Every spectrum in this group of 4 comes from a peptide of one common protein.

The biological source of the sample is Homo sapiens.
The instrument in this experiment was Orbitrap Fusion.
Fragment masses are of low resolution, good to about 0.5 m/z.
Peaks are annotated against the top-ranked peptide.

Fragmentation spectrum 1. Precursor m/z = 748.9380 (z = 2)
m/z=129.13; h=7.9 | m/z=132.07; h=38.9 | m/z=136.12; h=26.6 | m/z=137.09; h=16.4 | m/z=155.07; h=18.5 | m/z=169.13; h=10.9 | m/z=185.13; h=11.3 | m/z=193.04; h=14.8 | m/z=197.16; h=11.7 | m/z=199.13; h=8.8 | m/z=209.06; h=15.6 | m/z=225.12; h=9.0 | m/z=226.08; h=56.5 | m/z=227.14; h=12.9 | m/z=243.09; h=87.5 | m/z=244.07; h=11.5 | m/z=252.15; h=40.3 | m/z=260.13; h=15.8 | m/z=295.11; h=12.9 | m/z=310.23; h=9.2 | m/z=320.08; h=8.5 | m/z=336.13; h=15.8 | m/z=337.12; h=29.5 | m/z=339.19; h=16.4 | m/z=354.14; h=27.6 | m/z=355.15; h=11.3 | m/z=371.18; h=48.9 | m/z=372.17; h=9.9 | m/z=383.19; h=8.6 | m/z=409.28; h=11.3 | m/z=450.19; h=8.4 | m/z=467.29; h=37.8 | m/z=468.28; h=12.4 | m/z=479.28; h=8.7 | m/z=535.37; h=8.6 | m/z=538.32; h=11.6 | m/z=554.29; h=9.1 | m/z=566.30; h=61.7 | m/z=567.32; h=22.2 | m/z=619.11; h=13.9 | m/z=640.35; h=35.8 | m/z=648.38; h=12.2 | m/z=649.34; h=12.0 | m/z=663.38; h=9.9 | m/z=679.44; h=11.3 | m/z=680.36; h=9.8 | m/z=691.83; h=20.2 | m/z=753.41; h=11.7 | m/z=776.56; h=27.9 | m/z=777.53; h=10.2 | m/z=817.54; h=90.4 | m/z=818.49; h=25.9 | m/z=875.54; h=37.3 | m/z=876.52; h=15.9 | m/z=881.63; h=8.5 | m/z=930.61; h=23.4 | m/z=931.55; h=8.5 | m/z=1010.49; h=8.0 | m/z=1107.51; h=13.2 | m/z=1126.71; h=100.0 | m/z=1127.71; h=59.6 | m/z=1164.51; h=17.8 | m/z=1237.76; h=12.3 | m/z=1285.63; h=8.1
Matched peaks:
  155.07 y1 +K(+8)
  252.15 y2 +P
  479.28 y4 +QV
  817.54 y8
  409.28 y8^2
  930.61 y9 +L
  1126.71 y11 +PV
  691.83 y13^2 +QQ
  243.09 b2 +NQ
  371.18 b3 +Q
  468.28 b4 +P
  567.32 b5 +V
  680.36 b6 +L
  1237.76 y12-17
  225.12 b2-18
  226.08 b2-17
  354.14 b3-17
  450.19 b4-18
  663.38 b6-17
  372.17 b3 isotope
  818.49 y8 isotope
  931.55 y9 isotope
  1127.71 y11 isotope
Interpretation: NQQPVLPAGLQVPK(+8), near certain

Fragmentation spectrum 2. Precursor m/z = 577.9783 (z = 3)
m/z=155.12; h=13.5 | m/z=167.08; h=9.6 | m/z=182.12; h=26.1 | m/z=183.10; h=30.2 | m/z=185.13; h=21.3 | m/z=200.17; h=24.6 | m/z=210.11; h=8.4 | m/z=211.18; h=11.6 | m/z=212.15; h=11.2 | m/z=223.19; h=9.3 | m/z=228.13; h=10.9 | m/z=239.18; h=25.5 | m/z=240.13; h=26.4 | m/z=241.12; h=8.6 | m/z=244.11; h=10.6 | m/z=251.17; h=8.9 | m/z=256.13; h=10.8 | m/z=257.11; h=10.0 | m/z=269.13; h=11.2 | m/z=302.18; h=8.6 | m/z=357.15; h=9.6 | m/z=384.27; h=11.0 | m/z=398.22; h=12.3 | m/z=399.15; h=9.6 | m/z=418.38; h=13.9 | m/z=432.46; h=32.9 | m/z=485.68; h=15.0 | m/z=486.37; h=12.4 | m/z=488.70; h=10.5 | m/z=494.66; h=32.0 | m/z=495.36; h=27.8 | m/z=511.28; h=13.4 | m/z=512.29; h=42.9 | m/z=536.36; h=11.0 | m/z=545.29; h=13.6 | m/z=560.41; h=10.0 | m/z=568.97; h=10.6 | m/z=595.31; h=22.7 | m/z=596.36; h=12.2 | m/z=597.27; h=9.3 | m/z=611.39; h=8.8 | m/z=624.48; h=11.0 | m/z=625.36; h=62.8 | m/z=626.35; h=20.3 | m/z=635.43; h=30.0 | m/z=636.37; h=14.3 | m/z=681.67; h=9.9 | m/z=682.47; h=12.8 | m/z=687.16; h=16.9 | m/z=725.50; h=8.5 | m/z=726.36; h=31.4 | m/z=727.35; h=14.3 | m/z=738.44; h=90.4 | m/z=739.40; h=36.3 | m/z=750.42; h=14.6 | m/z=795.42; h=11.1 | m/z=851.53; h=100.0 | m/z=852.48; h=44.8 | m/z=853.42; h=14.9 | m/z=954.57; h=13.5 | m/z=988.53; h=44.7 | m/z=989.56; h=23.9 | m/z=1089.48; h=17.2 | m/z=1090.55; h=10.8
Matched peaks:
  185.13 y1 +R(+10)
  256.13 y2 +A
  384.27 y3 +Q
  512.29 y4 +Q
  625.36 y5 +I
  738.44 y6 +L
  851.53 y7 +L
  988.53 y8 +H
  494.66 y8^2
  560.41 y9^2 +M
  167.08 y1-18
  240.13 b2-17
  595.31 b5-18
  726.36 b6-18
  432.46 b7-18^2
  488.70 b8-18^2
  545.29 b9-18^2
  239.18 y2-17 or b2-18
  626.35 y5 isotope
  739.40 y6 isotope
  852.48 y7 isotope
  989.56 y8 isotope
Interpretation: QQINEMHLLIQQAR(+10), near certain

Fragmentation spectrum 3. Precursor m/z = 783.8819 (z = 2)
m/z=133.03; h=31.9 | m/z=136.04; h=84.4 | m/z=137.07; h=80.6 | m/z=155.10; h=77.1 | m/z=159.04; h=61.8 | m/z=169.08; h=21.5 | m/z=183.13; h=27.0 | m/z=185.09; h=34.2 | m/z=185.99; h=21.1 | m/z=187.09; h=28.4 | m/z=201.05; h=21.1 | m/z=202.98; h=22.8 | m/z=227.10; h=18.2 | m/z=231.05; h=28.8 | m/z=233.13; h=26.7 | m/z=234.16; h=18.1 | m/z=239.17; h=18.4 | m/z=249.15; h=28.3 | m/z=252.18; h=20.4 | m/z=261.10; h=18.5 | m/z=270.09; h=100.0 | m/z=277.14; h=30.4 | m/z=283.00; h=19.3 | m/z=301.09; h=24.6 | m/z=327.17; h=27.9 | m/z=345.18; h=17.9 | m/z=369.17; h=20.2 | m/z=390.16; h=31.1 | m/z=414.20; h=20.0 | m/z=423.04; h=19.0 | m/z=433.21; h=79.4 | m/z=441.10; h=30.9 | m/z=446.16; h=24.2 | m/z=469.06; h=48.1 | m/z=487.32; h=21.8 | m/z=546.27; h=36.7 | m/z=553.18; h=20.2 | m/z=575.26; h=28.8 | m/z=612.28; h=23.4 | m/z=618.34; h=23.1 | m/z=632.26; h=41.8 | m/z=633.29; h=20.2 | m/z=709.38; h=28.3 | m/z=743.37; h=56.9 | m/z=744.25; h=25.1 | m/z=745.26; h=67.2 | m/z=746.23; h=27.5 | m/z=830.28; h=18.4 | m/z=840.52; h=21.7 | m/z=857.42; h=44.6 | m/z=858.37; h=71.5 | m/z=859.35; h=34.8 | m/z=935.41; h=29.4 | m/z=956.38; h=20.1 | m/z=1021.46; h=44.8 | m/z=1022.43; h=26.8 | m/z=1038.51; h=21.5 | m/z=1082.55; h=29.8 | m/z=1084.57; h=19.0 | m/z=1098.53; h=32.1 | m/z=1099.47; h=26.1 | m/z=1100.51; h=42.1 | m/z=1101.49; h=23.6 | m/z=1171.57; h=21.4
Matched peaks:
  155.10 y1 +K(+8)
  270.09 y2 +D
  433.21 y3 +Y
  546.27 y4 +I
  709.38 y5 +Y
  935.41 y7 +LL
  1098.53 y8 +Y
  618.34 y9^2 +H
  231.05 b2 +DD
  469.06 b4 +TH
  632.26 b5 +Y
  745.26 b6 +L
  858.37 b7 +L
  1021.46 b8 +Y
  252.18 y2-18
  202.98 a2
  441.10 a4
  136.04 Y immonium
  633.29 b5 isotope
  746.23 b6 isotope
  859.35 b7 isotope
  1022.43 b8 isotope
  1099.47 y8 isotope
Interpretation: DDTHYLLYIYDK(+8), near certain

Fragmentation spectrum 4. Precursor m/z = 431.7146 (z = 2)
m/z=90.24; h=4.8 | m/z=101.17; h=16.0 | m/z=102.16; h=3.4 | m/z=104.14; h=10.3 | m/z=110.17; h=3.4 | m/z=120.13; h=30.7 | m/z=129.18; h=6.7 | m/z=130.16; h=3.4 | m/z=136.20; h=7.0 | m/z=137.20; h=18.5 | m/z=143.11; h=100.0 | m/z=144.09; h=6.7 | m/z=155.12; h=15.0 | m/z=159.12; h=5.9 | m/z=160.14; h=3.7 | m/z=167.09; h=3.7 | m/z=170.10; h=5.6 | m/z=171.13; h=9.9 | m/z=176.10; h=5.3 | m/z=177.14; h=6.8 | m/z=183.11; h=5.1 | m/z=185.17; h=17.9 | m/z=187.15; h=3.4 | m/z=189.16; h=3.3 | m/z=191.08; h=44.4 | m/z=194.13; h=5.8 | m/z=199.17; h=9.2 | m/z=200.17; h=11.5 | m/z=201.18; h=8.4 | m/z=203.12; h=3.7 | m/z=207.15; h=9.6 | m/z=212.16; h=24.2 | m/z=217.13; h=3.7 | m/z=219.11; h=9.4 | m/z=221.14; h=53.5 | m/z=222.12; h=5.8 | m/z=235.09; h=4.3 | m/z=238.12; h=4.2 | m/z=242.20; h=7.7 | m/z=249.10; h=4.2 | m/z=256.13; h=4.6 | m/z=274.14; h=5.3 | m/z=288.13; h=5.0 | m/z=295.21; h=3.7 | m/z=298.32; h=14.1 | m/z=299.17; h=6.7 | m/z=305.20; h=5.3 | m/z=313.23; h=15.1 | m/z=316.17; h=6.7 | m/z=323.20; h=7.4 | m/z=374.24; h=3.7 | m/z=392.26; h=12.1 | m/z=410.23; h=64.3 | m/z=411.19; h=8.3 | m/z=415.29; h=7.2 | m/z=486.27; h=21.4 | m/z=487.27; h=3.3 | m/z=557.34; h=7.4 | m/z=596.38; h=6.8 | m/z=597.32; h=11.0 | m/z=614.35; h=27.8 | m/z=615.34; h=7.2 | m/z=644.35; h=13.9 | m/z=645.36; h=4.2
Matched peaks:
  155.12 y1 +K(+8)
  212.16 y2 +G
  313.23 y3 +T
  410.23 y4 +P
  557.34 y5 +F
  644.35 y6 +S
  219.11 b2 +SM
  137.20 y1-18
  194.13 y2-18
  295.21 y3-18
  392.26 y4-18
  288.13 b3-18
  191.08 a2
  104.14 M immonium
  120.13 F immonium
  411.19 y4 isotope
  645.36 y6 isotope
Interpretation: SMSFPTGK(+8), near certain

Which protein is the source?
Exosome complex component 10 (EXOSC10, Q01780).

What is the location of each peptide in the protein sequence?
NQQPVLPAGLQVPK (137-150), DDTHYLLYIYDK (439-450), QQINEMHLLIQQAR (564-577), SMSFPTGK (866-873).

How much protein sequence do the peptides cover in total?
Covered: 48 of 885 residues = 5%.